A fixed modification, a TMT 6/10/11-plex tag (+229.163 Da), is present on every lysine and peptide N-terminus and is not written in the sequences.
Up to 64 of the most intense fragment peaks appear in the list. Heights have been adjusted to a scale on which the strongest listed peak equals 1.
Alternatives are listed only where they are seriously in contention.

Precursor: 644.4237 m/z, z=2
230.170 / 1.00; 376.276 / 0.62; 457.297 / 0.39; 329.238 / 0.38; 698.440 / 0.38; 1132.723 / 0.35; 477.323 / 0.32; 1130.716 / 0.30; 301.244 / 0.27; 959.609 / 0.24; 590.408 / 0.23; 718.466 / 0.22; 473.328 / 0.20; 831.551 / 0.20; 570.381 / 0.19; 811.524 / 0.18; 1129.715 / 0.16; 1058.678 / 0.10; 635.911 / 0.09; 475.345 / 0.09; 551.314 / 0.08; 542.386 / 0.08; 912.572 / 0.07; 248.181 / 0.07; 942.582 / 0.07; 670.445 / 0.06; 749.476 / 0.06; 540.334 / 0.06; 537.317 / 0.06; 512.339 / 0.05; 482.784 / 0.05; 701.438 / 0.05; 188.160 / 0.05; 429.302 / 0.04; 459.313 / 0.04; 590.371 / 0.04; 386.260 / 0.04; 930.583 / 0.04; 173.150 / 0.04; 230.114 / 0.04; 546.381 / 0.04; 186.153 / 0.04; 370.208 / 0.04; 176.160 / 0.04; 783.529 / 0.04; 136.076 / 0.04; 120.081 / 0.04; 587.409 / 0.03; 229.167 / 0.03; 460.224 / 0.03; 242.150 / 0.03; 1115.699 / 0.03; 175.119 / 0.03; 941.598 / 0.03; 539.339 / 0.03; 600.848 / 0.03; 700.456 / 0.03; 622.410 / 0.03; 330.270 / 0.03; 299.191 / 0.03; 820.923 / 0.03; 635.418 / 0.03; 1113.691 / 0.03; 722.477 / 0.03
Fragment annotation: y1 +K at 376.276, y2 +T at 477.323, y3 +I at 590.408, y4 +Q at 718.466, y5 +L at 831.551, y6 +Q at 959.609, b1 +V at 329.238, b2 +Q at 457.297, b3 +L at 570.381, b4 +Q at 698.440, b5 +I at 811.524, b6 +T at 912.572, y2-H2O at 459.313, y4-H2O at 700.456, y4-NH3 at 701.438, y6-H2O at 941.598, y6-NH3 at 942.582, a1 at 301.244, a2 at 429.302, a3 at 542.386, a4 at 670.445, a5 at 783.529, p-H2O(2+) at 635.418, p-NH3(2+) at 635.911, int(QL) at 242.150, int(QLQ) at 370.208, whole tag at 230.170
Interpretation: VQLQITK
Probability correct: 0.99
Modifications: only the fixed ones; Monoisotopic mass: 1286.8328 Da; Mass error: +0.1 ppm; Matched intensity: 68%; Bond coverage: 6 of 6; Precursor neutral mass: 1286.833 Da; Order not fixed by the main ion series: none

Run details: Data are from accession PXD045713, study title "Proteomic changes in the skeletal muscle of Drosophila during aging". The sample was obtained from Drosophila melanogaster. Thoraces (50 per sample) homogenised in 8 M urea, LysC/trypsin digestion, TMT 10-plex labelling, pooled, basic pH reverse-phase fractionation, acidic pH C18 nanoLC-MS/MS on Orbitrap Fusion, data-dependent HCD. Recorded for this sample: run type: fraction series; strain: w1118; material: thorax (skeletal muscle), male; mixed conditions: age 1 week and 8 weeks; fraction: 7. Enzymatic digestion was performed using trypsin. Instrument: Orbitrap Fusion (fragmentation by HCD).